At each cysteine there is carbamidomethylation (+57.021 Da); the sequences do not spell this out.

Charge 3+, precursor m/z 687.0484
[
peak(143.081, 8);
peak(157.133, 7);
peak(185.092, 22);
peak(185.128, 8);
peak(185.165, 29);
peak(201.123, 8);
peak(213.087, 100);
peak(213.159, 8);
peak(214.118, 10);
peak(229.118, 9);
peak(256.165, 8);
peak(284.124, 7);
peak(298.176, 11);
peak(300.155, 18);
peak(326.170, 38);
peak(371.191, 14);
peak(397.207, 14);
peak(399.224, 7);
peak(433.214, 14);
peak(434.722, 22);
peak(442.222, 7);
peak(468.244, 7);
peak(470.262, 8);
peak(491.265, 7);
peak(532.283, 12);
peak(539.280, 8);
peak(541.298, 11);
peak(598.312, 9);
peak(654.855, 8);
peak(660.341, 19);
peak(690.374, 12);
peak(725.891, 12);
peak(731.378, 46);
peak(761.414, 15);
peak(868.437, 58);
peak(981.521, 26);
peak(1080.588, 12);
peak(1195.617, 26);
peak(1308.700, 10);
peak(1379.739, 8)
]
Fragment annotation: 433.214 = y5, 532.283 = y6 +V, 660.341 = y7 +Q, 731.378 = y8 +A, 868.437 = y9 +H, 434.722 = y9^2+, 981.521 = y10 +I, 491.265 = y10^2+, 1080.588 = y11 +V, 1195.617 = y12 +D, 598.312 = y12^2+, 1308.700 = y13 +I, 654.855 = y13^2+, 1379.739 = y14 +A, 690.374 = y14^2+, 725.891 = y15^2+ +A, 761.414 = y16^2+ +A, 213.159 = b2 +VL, 185.165 = a2, 143.081 = internal AA, 157.133 = internal IA-28, 185.092 = internal PD-28, 185.128 = internal IA, 201.123 = internal DI-28, 213.087 = internal PD, 214.118 = internal AAA, 229.118 = internal DI, 256.165 = internal IAA, 300.155 = internal DIA, 326.170 = internal LPD, 371.191 = internal DIAA, 397.207 = internal PDIA, 399.224 = internal AIDV, 468.244 = internal PDIAA, 539.280 = internal PDIAAA
ID: VLPDIAAAIDVIHAQVSGGGR
P(correct): 0.99
Mods: none
Precursor mass error: +0.6 ppm
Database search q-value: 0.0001
Source protein: N-acetylmuramic acid 6-phosphate etherase (murQ, Q8XBJ2)
Protein's organism: Escherichia coli
Order not shown by the fragments: V1-L2, P3-I5, S17-R21

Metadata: Sample species: Escherichia coli. Digestion of the proteins employed trypsin. Instrument used: Q Exactive. Fragmentation used: HCD.